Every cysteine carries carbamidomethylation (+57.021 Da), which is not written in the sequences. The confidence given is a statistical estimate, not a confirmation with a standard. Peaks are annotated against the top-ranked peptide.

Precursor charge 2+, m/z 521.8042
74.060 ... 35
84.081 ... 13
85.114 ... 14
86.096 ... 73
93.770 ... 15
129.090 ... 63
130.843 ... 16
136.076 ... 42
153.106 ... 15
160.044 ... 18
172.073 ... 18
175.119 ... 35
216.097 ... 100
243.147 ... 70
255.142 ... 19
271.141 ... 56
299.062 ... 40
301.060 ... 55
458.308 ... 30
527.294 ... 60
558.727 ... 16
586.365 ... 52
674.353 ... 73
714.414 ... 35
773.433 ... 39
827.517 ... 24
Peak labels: b2+ = 216.097, imm(L/I) = 86.096, y5+ = 586.365, y6+ = 714.414, a1+ = 74.060, y1+ = 175.119, y4+ = 458.308, y7+ = 827.517
Peptide call: TNLQQGLIR
Estimated confidence: 99%
Other contenders: none found
PTMs: none
Formula: C44H79N15O14
Calculated monoisotopic mass: 1041.5931 Da
Precursor mass error: +0.7 ppm
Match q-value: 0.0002
Protein: Chromosome partition protein Smc (smc, A0A0H2UQ93)
Taxon: Streptococcus pneumoniae
Observed mass: 1041.594 Da
Order not shown by the fragments: T1-N2, G6-I8
Probable co-eluting peptide: GGGVVFGPTPR (2+), giving b3+ = 172.073, b4+ = 271.141, y5+ = 527.294, y7+ = 773.433

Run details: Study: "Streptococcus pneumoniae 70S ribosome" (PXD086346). Sample origin: Streptococcus pneumoniae TIGR4. The sample: strain: TIGR4; material: purified 70S ribosome; extract: in-gel trypsin digest, three gel slices. Protease: trypsin. For these measurements the instrument was Q Exactive HF.